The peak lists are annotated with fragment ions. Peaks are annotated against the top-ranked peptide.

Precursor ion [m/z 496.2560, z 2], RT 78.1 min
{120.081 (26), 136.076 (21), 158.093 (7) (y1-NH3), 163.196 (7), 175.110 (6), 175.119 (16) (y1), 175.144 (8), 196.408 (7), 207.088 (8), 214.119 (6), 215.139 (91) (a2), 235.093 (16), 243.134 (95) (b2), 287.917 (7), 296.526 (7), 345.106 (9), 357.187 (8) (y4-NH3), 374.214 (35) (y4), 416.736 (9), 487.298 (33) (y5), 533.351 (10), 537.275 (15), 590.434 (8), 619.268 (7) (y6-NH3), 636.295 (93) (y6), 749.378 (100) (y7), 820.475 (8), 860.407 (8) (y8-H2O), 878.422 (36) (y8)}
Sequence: LEIC(+45.99)IGAAR - near certain
Mods: methylthio (MMTS) blocking on C4
Molecular formula: C41H74N12O12S2
Precursor mass error: -1.6 ppm
Intensity explained: 75%
Backbone bonds with an ion: 6 of 8
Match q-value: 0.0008

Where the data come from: The sample originates from Marchantia polymorpha. Protease: trypsin. Fragmentation was carried out by HCD, with Orbitrap Exploris 480 as the instrument.